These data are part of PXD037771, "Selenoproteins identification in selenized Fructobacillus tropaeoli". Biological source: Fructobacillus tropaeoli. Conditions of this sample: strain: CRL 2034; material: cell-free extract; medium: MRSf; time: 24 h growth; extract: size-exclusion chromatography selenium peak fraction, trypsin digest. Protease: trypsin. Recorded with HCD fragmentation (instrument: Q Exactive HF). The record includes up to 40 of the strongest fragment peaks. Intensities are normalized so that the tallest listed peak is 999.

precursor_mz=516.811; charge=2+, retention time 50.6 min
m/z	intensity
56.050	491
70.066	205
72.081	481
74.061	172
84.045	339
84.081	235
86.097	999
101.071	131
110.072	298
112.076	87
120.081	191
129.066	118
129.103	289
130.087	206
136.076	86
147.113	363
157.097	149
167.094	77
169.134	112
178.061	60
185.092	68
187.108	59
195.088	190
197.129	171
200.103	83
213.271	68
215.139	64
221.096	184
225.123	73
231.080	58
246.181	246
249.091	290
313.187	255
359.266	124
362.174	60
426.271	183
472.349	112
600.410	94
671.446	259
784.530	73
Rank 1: M(ox)TLAQLIVK
Chance of being right: 99%
Modifications: oxidation on M1
Elemental formula: C46H85N11O13S
Calculated monoisotopic mass: 1031.6049 Da
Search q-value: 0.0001
Protein: Argininosuccinate synthase (argG, A0A3F3H339)
Residues: 234-242
Protein's organism: Fructobacillus tropaeoli
Neutral mass: 1031.607 Da
Annotation:
  147.113 y1
  246.181 y2
  359.266 y3
  472.349 y4
  600.410 y5
  671.446 y6
  784.530 y7
  249.091 b2
  362.174 b3
  129.103 y1-H2O
  130.087 y1-NH3
  185.092 b2-CH4SO
  231.080 b2-H2O
  221.096 a2
  197.129 TL-H2O internal
  200.103 AQ internal
  215.139 TL internal
  313.187 LAQ internal
  426.271 LAQL internal
  72.081 immonium V
  74.061 immonium T
  84.045 immonium Q-NH3
  84.081 immonium K-NH3
  86.097 immonium L/I
  101.071 immonium Q